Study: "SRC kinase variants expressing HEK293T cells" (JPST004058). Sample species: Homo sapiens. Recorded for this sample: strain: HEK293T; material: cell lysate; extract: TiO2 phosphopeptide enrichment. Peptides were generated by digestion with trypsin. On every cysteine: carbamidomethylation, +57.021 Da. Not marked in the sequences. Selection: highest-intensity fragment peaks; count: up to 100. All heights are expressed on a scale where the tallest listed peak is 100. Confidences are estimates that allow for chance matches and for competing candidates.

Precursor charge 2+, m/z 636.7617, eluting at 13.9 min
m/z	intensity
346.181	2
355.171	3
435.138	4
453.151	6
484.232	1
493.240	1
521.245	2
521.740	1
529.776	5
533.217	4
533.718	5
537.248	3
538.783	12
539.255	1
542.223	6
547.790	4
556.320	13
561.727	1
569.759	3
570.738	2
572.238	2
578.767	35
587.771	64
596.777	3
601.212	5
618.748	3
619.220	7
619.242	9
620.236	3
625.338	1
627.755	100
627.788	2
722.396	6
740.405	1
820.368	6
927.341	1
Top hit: DS[Phospho]APVS[Phospho]APRGR [60%]
Identified fragments:
556.320: y5
570.738: y10-NH3++
619.220: b6-H3PO4
587.771: parent-H3PO4++
627.755: parent-H2O++